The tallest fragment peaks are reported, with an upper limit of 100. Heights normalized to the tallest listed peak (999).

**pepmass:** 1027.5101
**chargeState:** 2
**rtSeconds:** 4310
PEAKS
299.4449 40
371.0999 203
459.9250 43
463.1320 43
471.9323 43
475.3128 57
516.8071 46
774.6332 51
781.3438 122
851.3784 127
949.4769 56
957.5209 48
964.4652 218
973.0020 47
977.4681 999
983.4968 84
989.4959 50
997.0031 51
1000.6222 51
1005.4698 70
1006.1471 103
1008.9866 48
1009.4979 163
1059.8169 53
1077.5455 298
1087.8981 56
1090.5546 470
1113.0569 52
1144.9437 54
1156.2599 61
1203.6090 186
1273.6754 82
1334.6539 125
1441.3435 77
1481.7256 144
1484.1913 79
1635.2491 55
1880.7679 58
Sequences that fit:
1. LAMQEFMILPVGAESFRD [fairly confident, 90%]
Mass error: +2.1 ppm
Protein: Gamma-enolase (ENO2, P09104)
Protein positions: 163-180
Taxon: Homo sapiens
Observed mass: 2053.006 Da
Termini: one end was not made by the enzyme
Residues the ladder does not order: L1-E5, P10-V11, G12-D18
Peaks accounted for: 781.3438 (y(7)), 977.4681 (y(9)), 1090.5546 (y(10)), 1334.6539 (y(12)), 1481.7256 (y(13)), 851.3784 (b(7)), 964.4652 (b(8)), 1077.5455 (b(9)), 1273.6754 (b(11))

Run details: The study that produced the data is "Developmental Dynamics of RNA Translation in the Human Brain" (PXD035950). Taxonomy: Homo sapiens. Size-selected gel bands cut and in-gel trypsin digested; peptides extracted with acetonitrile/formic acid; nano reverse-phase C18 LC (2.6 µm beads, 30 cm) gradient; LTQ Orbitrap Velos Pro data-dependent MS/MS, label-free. Sample conditions: material: cerebral cortex; time: adult. Peptides were produced with trypsin as the protease. Peptides were fragmented with CID and the spectra were recorded on LTQ Orbitrap Velos.